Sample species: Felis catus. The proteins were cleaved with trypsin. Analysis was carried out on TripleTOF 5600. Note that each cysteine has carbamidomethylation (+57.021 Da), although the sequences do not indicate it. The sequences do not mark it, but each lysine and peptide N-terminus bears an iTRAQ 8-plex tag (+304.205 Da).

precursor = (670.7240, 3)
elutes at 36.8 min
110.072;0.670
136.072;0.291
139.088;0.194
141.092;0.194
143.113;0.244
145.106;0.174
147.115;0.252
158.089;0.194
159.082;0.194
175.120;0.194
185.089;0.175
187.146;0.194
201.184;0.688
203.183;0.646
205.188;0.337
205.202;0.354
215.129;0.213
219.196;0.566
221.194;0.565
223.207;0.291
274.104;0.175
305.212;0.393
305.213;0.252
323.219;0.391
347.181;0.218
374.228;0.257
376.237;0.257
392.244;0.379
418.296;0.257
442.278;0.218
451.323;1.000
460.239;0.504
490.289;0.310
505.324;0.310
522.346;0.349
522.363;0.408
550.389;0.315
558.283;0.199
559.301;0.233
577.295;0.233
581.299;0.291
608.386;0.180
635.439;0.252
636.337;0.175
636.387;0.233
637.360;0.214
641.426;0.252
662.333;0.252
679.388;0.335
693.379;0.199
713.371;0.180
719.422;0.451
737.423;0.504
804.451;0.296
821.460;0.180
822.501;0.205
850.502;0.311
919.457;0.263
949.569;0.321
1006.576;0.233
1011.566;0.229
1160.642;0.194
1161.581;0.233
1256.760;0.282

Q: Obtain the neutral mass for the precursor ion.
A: 2009.150 Da; that is (m/z − 1.00728) times 3.

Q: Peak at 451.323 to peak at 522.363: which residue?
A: The gap amounts to 71.040; the matching residue is alanine (A) at residue mass 71.037.

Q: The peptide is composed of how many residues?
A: 12 residues.

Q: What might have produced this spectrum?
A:
* RDIDDLELTLAK (0.98)

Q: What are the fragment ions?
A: 451.323 [y1], 522.363 [y2], 635.439 [y3], 804.451 [b4], 460.239 [b5++], 581.299 [b7++], 505.324 [y2-NH3], 305.212 [intact tag]

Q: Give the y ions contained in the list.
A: y1, y2 and y3.

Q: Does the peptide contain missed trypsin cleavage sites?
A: 1 found, after R1.

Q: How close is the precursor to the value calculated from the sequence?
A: m/z calculated: 670.7279. Resulting error: -5.8 ppm.

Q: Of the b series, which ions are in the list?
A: b4, b5 and b7.